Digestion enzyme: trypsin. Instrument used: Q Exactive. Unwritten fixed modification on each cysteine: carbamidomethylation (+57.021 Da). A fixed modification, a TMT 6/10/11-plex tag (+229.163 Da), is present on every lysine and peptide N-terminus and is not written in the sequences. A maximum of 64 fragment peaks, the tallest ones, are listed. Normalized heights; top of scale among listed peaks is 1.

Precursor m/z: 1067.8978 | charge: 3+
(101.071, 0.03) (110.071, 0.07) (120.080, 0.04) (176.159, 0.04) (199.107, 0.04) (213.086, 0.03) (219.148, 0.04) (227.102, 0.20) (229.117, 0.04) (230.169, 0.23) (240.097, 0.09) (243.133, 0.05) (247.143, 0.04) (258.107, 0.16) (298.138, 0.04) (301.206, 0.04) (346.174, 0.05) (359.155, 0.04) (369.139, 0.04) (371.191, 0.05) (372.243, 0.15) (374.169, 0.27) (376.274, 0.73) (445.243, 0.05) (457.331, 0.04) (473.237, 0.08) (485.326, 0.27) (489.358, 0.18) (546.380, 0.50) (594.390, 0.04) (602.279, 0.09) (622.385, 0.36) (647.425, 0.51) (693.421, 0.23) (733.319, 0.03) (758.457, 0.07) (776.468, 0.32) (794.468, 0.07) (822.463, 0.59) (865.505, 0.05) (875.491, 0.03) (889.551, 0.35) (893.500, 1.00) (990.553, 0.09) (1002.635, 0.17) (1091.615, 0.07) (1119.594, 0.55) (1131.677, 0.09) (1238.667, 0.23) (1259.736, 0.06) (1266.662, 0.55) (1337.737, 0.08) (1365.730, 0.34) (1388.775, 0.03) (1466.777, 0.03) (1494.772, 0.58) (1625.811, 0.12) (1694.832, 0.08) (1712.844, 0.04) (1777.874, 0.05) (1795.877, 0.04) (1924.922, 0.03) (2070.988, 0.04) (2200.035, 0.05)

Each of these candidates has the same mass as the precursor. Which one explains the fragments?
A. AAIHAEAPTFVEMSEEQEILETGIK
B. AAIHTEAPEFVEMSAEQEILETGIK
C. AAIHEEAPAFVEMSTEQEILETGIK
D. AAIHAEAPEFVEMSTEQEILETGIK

Answer: D, AAIHAEAPEFVEMSTEQEILETGIK. Per candidate, the matched b and y ions number 24 for A, 16 for B, 22 for C and 26 for D.

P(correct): 99%
Annotation:
101.071,immonium Q
110.071,immonium H
120.080,immonium F
199.107,int(PE-28)
219.148,int(FV-28)
227.102,int(PE)
229.117,int(VE)
230.169,cleaved tag
240.097,int(EQ-18)
243.133,int(EI)
247.143,int(FV)
258.107,int(EQ)
298.138,int(EAP)
301.206,b1
359.155,int(TEQ)
371.191,int(QEI)
372.243,b2
374.169,int(PEF)
376.274,y1
457.331,a3
473.237,int(PEFV)
485.326,b3
489.358,y2
546.380,y3
594.390,a4
602.279,int(PEFVE)
622.385,b4
647.425,y4
693.421,b5
733.319,int(PEFVEM)
758.457,y5-18
776.468,y5
794.468,a6
822.463,b6
865.505,a7
875.491,b7-18
889.551,y6
893.500,b7
990.553,b8
1002.635,y7
1119.594,b9
1131.677,y8
1238.667,a10
1259.736,y9
1266.662,b10
1337.737,a11
1365.730,b11
1388.775,y10
1466.777,a12
1494.772,b12
1625.811,b13
1694.832,b14-18
1712.844,b14
1795.877,b15-18
1924.922,b16-18
2070.988,b17
2200.035,b18